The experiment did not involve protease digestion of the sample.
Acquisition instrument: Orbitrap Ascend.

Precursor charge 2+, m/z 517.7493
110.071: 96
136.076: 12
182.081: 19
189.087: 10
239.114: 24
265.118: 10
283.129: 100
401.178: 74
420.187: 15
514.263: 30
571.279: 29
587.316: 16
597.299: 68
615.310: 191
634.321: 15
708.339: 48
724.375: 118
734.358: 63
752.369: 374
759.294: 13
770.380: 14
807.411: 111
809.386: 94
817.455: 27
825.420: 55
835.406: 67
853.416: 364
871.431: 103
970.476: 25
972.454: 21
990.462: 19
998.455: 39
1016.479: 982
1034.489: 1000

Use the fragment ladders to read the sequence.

The precursor ion at m/z 517.7493 carries charge 2+, so its neutral mass is 1033.484 Da.

The y-ion series, read from the C-terminus, with a start of 19.018 (water plus a proton):
y1 182.081: +163.063 = Y
y2 283.129: +101.048 = T
y3 420.187: +137.058 = H
y5 634.321: +214.134 = a gap that may be L/I + T (this step gives no order)
How far from the last y ion to MH+? 400.17 = a gap, left open

b ions: N-terminus first, starting mass one proton (1.007):
b ion 401.178: +400.171 = a gap, left open
b ion 514.263: +113.085 = L/I
b ion 615.310: +101.047 = T
b ion 752.369: +137.059 = H
b ion 853.416: +101.047 = T
What remains between the final b ion and the whole peptide (MH+, less water)? 163.06 = Y

Together the steps give <400.171>LTHTY, with each open stretch written as its mass. Mass does not tell L from I, so L stands for either.

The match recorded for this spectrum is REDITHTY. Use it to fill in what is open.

- RED: calculated 400.171, observed 400.171
The whole peptide comes to 1033.483 Da, against 1033.484 measured.

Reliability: 99%
What each peak is: 182.081 is y1, 283.129 is y2, 420.187 is y3, 634.321 is y5, 401.178 is b3, 514.263 is b4, 615.310 is b5, 752.369 is b6, 853.416 is b7, 265.118 is y2-H2O, 597.299 is b5-H2O, 734.358 is b6-H2O, 835.406 is b7-H2O, 587.316 is a5, 724.375 is a6, 825.420 is a7, 1034.489 is prec, 110.071 is imm. H, 136.076 is imm. Y